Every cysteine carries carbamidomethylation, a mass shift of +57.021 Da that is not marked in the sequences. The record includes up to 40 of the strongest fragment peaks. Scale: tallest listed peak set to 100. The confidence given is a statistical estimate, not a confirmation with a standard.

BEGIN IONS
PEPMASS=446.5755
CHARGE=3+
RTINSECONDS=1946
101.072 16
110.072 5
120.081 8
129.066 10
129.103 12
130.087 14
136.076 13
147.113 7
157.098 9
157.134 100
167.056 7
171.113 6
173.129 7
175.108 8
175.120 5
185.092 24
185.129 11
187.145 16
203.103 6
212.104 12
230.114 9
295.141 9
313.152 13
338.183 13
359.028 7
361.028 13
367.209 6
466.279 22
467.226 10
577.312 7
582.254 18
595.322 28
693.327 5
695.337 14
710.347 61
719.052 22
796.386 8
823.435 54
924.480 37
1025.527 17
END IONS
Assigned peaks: 101.07 GA-CO internal, 129.07 GA internal, 129.10 y1-H2O, 130.09 y1-NH3, 136.08 immonium Y, 147.11 y1, 157.13 a2, 171.11 IG internal, 175.11 TT-CO internal, 185.09 TT-H2O internal, 185.13 b2, 203.10 TT internal, 212.10 GAT-H2O internal, 230.11 GAT internal, 466.28 y3, 577.31 y4-H2O, 595.32 y4, 693.33 y5-NH3, 710.35 y5, 823.44 y6, 924.48 y7, 1025.53 y8
Peptide matches:
1. AIGATTLDEYRK [almost certain, 99%]
Calculated mass: 1336.6987 Da
Observed mass: 1336.705 Da

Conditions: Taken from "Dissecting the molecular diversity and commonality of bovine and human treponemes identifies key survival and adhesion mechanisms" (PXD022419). Recorded for this sample: material: cell pellet. Protease for the digest: trypsin. MS instrument: Q Exactive.